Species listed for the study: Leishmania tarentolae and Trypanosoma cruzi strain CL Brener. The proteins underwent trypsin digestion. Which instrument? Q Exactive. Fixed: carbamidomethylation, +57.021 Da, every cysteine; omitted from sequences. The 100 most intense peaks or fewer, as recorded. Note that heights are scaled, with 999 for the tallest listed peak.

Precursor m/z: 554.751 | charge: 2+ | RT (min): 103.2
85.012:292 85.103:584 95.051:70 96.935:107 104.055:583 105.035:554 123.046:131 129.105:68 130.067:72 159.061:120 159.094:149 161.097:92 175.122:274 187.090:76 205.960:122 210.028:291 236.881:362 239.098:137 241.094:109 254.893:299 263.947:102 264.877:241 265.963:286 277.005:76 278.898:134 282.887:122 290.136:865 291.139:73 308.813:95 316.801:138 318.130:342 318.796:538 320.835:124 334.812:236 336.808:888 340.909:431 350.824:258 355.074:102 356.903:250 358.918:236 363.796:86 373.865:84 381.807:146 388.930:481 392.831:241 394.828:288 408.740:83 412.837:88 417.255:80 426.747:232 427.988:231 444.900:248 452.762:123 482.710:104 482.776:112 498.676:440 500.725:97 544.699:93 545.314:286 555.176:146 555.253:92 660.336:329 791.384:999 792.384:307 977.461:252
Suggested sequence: MWMDQLER 0.99
Modifications: none; Backbone bonds with an ion: 6 of 7; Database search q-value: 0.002; Precursor neutral mass: 1107.487 Da
Fragment ions: imm. M 104.06, imm. W 159.09, y1+ 175.12, a2+ 290.14, a2+ iso1 291.14, b2+ 318.13, y3+ 417.26, y4+ 545.31, y5+ 660.34, y6+ 791.38, y6+ iso1 792.38, y7+ 977.46